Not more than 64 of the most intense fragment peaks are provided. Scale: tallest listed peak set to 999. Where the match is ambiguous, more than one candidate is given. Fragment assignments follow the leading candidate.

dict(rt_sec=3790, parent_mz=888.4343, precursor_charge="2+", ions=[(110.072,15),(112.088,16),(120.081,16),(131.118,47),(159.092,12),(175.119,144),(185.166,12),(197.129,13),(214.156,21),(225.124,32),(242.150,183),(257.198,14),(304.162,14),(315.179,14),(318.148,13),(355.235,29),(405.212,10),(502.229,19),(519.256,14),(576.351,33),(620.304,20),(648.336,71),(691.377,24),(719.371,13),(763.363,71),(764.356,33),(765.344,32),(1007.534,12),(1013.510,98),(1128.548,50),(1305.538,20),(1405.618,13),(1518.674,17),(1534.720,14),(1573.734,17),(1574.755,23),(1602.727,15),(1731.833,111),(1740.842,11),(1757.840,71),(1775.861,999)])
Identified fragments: y1 +R = 175.12; y2 +E = 304.16; y3 +T = 405.21; y4 +N = 519.26; y5 +T = 620.30; y6 +V = 719.37; y8 +FF = 1013.51; y9 +D = 1128.55; y13 = 1534.72; b2 +IQ = 242.15; b3 +I = 355.24; b6 +VGD[Cation:Na] = 648.34; b7 +D = 763.36; y4-NH3 = 502.23; y11-NH3 = 1305.54; b2-NH3 = 225.12; a2 = 214.16; precursor = 1775.86; immonium R-NH3 = 112.09; immonium F = 120.08
Leading candidate: IQIVGDDFFVTNTER plus a sodium ion in place of a proton (+21.982 Da), site not determined
Probability: 0.90

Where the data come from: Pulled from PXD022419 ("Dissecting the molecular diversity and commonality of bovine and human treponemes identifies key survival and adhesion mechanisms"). The sample: material: cell pellet. The protein sample was treated with trypsin for digestion. Instrument for these spectra: Q Exactive.